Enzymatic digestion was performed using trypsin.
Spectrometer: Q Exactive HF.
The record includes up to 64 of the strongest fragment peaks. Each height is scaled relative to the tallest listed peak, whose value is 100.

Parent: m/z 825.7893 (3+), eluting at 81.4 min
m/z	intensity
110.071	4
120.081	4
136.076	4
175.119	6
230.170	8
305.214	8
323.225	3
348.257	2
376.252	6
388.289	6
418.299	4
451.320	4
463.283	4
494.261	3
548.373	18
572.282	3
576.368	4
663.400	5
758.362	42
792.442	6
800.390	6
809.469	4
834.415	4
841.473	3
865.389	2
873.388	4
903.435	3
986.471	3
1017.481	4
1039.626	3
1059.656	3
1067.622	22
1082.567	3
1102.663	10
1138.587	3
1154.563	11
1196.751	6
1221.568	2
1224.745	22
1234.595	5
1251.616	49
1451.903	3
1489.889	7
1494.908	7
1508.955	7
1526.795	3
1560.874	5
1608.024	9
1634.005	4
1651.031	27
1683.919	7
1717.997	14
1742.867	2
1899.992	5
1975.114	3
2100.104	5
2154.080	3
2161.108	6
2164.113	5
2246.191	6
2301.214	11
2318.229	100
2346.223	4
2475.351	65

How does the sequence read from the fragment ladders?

For the precursor at m/z 825.7893 in charge state 3+, the neutral mass is 2474.346 Da.

y-ion series, C-terminus onward, starting at 19.018 (water plus a proton):
y1 175.119: +156.101 = R
y? 572.282: +397.163 = a gap, not read here
y? 758.362: +186.080 = W
y? 873.388: +115.026 = D
y? 986.471: +113.083 = L/I
y? 1154.563: +168.092 = a gap consistent with A + P
y? 1251.616: +97.053 = P
y? 1683.919: +432.303 = K(+304.21)
y? 1899.992: +216.073 = a gap consistent with D + T, or E + S
y? 2100.104: +200.112 = a gap consistent with L/I + S, or T + V
How far from the last y ion to MH+? 375.25 = A with the terminal +304.21

b series (read from the N-terminus; start 1.007, a proton):
b1 376.252: +375.245 = A with the terminal +304.21
b2 463.283: +87.031 = S
b3 576.368: +113.085 = L/I
b4 663.400: +87.032 = S
b5 792.442: +129.042 = E
b6 1224.745: +432.303 = K(+304.21)
b? 1489.889: +265.144 = a gap, not read here
b? 1717.997: +228.108 = a gap consistent with D + L/I, or E + V, or M + P
b? 1975.114: +257.117 = a gap consistent with A + W, or E + Q
The last b ion falls 482.23 short of MH+ minus water, which corresponds to a gap, not read here

The complement of y 572.282 lies 71.04 from b 1975.114: A
The complement of y 175.119 lies 326.13 from b 1975.114: a gap consistent with Y + Y

Combined: (tmtpro)-ASLSEK(tmtpro)P[168.092 Da]LDWA[326.13 Da]R. These steps give only the mass of each gap. L = Leu or Ile.

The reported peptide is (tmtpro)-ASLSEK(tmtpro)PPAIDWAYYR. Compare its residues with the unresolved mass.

168.092 Da is PA, whose residues add up to 168.090.
326.13 Da is YY, whose residues add up to 326.127.
Whole peptide: calculated 2474.345 Da, measured 2474.346.

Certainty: near certain, 99%
Fragment ions: 175.119 -> y1; 572.282 -> y4; 758.362 -> y5; 873.388 -> y6; 986.471 -> y7; 1154.563 -> y9; 1251.616 -> y10; 1683.919 -> y11; 1899.992 -> y13; 2100.104 -> y15; 376.252 -> b1; 463.283 -> b2; 576.368 -> b3; 663.400 -> b4; 792.442 -> b5; 1224.745 -> b6; 1489.889 -> b9; 1717.997 -> b11; 1975.114 -> b13; 1234.595 -> y10-NH3; 348.257 -> a1; 548.373 -> a3; 1196.751 -> a6; 2475.351 -> parent; 494.261 -> int(PPAID); 136.076 -> immonium Y; 305.214 -> tag ion